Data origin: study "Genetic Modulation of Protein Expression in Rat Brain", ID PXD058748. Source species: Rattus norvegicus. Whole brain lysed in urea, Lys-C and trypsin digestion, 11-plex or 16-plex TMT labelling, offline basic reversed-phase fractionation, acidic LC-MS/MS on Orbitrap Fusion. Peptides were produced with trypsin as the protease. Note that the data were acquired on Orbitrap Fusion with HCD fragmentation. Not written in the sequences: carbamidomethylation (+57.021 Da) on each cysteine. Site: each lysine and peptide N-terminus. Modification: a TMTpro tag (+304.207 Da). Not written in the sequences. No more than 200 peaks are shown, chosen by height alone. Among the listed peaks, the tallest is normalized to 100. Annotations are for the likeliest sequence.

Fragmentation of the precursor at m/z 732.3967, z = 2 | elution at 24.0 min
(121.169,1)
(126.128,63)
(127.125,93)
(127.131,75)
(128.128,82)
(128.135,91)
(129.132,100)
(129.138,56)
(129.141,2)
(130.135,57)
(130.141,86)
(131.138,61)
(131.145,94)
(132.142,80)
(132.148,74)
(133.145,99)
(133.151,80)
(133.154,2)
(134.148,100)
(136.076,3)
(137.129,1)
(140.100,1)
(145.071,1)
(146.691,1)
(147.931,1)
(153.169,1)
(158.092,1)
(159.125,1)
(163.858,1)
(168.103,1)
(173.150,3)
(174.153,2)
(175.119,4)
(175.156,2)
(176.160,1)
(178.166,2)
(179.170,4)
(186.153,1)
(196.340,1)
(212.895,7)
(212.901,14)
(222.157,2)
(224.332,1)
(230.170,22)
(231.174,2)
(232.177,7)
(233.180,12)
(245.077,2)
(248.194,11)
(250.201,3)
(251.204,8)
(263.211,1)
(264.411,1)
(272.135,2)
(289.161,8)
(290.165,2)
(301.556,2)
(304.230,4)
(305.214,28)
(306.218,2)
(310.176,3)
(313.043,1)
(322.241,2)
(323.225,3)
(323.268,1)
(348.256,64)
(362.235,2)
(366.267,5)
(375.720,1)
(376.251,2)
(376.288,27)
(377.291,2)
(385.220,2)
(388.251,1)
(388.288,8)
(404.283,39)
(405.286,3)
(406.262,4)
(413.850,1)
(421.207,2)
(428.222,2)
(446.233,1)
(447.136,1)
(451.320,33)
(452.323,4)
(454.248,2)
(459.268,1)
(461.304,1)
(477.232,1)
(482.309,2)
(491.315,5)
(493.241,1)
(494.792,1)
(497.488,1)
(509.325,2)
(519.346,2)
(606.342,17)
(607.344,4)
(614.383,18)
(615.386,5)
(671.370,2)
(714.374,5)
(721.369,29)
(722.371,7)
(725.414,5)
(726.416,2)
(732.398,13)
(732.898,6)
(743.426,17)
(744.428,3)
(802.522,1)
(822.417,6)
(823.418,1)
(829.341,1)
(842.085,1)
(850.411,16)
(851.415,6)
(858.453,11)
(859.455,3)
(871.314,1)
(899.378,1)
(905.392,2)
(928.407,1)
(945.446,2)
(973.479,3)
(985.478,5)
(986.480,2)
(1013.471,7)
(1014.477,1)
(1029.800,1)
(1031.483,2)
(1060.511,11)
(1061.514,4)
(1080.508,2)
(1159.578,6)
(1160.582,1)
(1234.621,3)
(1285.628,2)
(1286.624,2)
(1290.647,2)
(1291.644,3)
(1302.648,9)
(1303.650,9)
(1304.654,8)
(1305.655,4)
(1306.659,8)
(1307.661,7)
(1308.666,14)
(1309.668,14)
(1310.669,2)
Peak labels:
- 451.320: y1 +K
- 614.383: y2 +Y
- 743.426: y3 +E
- 858.453: y4 +D
- 973.479: y5 +D
- 1060.511: y6 +S
- 404.283: b1 +V
- 491.315: b2 +S
- 606.342: b3 +D
- 721.369: b4 +D
- 850.411: b5 +E
- 1013.471: b6 +Y
- 725.414: y3-H2O
- 376.288: a1
- 822.417: a5
- 985.478: a6
- 732.398: p(2+)
- 447.136: internal SDDE
- 136.076: imm Y
- 305.214: whole tag
- 126.128: reporter
- 127.125: reporter
- 127.131: reporter
- 128.128: reporter
- 128.135: reporter
- 129.132: reporter
- 129.138: reporter
- 129.141: reporter
- 130.135: reporter
- 130.141: reporter
- 131.138: reporter
- 131.145: reporter
- 132.142: reporter
- 132.148: reporter
- 133.145: reporter
- 133.151: reporter
- 133.154: reporter
- 134.148: reporter
- 306.218: whole tag 13C
- 377.291: a1 13C
- 405.286: b1 13C
- 452.323: y1 13C
- 607.344: b3 13C
- 615.386: y2 13C
- 722.371: b4 13C
- 726.416: y3-H2O 13C
- 732.898: p(2+) 13C
- 744.428: y3 13C
- 823.418: a5 13C
- 851.415: b5 13C
- 859.455: y4 13C
- 986.480: a6 13C
- 1014.477: b6 13C
- 1061.514: y6 13C
Sequence: VSDDEYK
Match confidence: very high, 99%
Mods: only the fixed ones
Precursor mass error: -0.8 ppm
Intensity explained: 81%
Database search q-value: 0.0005
From protein: Metal transporter (Cnnm3, D4ACK7)
Residues: 487-493
Taxon: Rattus norvegicus
Measured neutral mass: 1462.779 Da
Residues the ladder does not order: none